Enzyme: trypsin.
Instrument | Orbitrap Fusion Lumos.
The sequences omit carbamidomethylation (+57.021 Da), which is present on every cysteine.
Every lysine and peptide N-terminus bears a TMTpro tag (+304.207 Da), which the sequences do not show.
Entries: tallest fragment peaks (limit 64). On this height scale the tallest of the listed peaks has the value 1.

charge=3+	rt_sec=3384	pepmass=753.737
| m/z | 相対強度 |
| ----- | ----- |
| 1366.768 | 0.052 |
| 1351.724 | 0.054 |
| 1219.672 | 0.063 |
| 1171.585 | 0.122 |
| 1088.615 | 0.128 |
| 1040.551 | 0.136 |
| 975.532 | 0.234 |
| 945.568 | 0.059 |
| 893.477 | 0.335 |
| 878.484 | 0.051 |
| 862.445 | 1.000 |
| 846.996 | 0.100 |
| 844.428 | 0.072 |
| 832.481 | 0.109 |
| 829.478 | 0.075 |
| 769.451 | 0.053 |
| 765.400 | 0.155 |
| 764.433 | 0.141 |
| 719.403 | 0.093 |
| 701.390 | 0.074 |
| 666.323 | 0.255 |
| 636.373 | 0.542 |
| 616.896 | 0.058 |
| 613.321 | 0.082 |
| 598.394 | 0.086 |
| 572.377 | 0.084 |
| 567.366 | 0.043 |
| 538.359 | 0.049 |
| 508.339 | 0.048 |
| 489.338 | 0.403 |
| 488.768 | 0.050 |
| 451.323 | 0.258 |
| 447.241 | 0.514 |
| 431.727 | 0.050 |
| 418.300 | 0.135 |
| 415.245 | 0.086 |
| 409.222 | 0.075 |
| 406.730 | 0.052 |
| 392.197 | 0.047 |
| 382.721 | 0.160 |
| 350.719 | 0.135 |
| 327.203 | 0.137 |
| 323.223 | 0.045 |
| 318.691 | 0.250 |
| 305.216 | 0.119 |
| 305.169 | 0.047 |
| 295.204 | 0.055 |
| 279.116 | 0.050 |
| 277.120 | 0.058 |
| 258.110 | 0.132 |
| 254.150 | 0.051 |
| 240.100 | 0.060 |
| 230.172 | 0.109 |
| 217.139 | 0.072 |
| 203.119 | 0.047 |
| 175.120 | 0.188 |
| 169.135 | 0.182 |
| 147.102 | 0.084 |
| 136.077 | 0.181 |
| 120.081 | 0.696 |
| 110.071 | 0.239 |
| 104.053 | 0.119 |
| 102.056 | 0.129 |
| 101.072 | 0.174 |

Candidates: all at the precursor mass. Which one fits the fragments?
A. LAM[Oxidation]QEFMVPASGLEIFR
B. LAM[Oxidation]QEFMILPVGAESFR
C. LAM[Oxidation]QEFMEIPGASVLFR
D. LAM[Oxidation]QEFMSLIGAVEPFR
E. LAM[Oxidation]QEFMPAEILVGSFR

Choose B, LAM[Oxidation]QEFMILPVGAESFR.

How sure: 99%
Interpreted peaks: 101.072 is immonium Q; 102.056 is immonium E; 104.053 is immonium M; 120.081 is immonium F; 175.120 is y1; 240.100 is int(QE-H2O); 254.150 is int(PVG); 258.110 is int(QE); 277.120 is int(EF); 279.116 is int(FM); 305.216 is cleaved tag; 392.197 is y3-NH3; 409.222 is y3; 418.300 is b1; 431.727 is y8 2+; 489.338 is b2; 572.377 is b3-CH4SO; 636.373 is b3; 666.323 is y6; 764.433 is b4; 765.400 is y7; 829.478 is b5-CH4SO; 844.428 is y8-H2O; 862.445 is y8; 893.477 is b5; 975.532 is y9; 1040.551 is b6; 1088.615 is y10; 1171.585 is b7